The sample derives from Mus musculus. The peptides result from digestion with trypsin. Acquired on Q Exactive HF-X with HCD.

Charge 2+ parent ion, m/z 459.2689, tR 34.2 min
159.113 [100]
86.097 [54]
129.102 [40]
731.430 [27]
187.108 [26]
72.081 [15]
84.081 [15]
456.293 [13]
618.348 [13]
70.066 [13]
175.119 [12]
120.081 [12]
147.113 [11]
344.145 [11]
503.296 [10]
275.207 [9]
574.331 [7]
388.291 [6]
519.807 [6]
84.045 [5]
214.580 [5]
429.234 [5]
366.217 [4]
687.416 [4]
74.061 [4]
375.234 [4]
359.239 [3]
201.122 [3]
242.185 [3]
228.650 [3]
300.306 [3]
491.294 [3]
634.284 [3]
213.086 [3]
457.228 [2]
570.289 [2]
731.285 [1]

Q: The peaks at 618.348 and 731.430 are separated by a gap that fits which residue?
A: The difference is 113.082, which corresponds to leucine or isoleucine (L/I), residue mass 113.084.

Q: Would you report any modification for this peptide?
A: No modification to report.

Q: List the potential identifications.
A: SVLDDIKK
Conf.: very strong, 99%
Alternatives: none in contention

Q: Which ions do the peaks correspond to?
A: a(2) 159.113, L/I immonium 86.097, y(1)-H2O 129.102, y(6) 731.430, b(2) 187.108, V immonium 72.081, K-NH3 immonium 84.081, y(5) 618.348, y(1) 147.113, internal-LDD 344.145, y(2) 275.207, y(3) 388.291, y(6)^2+ 366.217, internal-IK 242.185, internal-LDDI 457.228

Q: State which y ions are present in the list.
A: y1, y2, y3, y5 and y6.

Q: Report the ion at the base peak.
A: m/z 159.113 = a(2); the first 2 residues (SV), charge 1+, minus CO.